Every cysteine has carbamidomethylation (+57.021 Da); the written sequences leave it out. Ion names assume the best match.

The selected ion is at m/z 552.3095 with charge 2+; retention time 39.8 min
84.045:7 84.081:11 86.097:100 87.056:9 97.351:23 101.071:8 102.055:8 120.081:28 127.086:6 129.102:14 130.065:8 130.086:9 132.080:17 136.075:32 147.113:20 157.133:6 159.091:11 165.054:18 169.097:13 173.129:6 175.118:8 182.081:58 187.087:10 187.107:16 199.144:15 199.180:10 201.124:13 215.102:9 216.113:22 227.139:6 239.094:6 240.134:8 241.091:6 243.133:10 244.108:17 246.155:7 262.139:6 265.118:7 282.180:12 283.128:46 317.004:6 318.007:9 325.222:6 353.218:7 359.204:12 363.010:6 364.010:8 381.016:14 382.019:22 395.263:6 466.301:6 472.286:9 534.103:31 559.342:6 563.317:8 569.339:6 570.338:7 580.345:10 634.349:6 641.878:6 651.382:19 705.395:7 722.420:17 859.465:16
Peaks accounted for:
182.081	y1
283.128	y2
169.097	b2
240.134	b3
353.218	b4
466.301	b5
580.345	b6
651.382	b7
722.420	b8
265.118	y2-H2O
563.317	b6-NH3
634.349	b7-NH3
705.395	b8-NH3
325.222	a4
282.180	PAL internal
395.263	PALL internal
86.097	imm(L/I)
87.056	imm(N)
136.075	imm(Y)
Top hit: APALLNAAVTY (0.99)
Calculated monoisotopic mass: 1102.6023 Da | Mass error: +2.0 ppm | Share of listed intensity explained: 42% | Bonds covered: 9 of 10 | Precursor neutral mass: 1102.604 Da | Peptide ends: one end was not made by the enzyme

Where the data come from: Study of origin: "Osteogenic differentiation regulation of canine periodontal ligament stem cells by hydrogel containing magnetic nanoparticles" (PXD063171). The biological material was derived from Canis lupus lupus. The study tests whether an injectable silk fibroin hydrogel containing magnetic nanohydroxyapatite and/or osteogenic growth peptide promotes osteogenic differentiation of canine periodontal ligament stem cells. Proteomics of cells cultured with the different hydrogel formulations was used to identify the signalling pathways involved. Experimental condition: material: periodontal ligament stem cells. The digesting enzyme was trypsin. These spectra were measured on Q Exactive.